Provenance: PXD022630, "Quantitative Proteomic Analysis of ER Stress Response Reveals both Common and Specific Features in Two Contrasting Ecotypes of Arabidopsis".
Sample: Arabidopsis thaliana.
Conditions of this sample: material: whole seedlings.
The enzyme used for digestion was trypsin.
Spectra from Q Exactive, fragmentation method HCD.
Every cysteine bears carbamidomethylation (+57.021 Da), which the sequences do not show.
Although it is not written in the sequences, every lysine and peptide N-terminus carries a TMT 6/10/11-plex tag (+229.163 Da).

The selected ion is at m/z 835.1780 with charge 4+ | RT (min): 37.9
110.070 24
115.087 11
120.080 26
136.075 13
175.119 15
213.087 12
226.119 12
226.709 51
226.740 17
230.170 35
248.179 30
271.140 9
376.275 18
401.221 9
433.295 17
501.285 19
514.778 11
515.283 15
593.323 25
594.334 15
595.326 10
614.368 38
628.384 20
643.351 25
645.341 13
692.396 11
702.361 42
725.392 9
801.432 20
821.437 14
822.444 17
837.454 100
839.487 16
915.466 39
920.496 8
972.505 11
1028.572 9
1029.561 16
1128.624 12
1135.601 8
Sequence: AADSAGVNIVPTSFGSVEEAGQTVEVCGK [90%]
Mods: only the fixed ones | Molecular formula: C137[13C]8H235N35[15N]2O50S | Theoretical neutral mass: 3336.6913 Da | Explained intensity: 37% | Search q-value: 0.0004 | Measured neutral mass: 3336.683 Da
Annotated peaks: 376.275 (y1), 433.295 (y2), 593.323 (y3), 692.396 (y4), 821.437 (y5), 920.496 (y6), 645.341 (b5), 702.361 (b6), 801.432 (b7), 915.466 (b8), 1028.572 (b9), 271.140 (internal-GVN), 120.080 (F immonium), 230.170 (tag ion), 594.334 (y3 iso1)